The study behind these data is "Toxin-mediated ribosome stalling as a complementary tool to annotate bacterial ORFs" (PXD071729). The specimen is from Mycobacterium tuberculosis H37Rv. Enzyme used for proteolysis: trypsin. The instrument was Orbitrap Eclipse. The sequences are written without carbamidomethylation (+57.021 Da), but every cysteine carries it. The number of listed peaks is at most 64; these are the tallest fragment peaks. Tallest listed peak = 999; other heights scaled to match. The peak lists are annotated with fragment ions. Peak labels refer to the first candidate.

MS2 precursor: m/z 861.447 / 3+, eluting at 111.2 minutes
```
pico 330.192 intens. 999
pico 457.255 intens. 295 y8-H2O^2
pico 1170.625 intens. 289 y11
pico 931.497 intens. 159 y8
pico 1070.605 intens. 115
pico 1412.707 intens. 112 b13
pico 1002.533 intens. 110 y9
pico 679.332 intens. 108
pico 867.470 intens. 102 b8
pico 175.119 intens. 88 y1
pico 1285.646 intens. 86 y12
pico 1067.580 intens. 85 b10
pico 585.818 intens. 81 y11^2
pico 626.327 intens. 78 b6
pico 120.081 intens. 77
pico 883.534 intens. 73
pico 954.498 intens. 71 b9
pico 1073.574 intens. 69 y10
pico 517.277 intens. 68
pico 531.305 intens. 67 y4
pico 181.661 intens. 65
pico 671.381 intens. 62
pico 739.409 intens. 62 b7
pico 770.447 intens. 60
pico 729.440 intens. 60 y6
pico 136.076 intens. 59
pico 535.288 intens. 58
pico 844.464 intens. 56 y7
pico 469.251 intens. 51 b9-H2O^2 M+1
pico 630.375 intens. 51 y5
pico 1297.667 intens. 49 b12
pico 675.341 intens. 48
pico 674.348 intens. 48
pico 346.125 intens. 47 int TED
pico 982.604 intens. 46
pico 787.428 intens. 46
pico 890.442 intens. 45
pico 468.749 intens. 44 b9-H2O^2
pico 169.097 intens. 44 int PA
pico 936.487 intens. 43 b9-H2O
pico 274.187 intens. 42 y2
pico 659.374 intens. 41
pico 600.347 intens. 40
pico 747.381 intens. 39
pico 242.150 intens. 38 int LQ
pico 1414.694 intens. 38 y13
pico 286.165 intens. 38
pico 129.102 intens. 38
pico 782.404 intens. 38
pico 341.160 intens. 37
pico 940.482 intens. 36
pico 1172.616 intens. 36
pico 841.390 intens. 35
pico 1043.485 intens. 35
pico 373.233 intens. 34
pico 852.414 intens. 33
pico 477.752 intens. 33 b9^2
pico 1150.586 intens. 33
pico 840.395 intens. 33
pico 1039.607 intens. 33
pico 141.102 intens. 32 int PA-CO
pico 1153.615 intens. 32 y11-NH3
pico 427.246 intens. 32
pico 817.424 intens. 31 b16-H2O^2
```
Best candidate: DGRPTVLQSLTEDPAASDVVAWVR, probability 0.99
PTMs: none | Monoisotopic mass: 2581.3136 Da | Cleavages seen: 17 of 23 | Taxon: Mycobacterium tuberculosis | Neutral mass: 2581.319 Da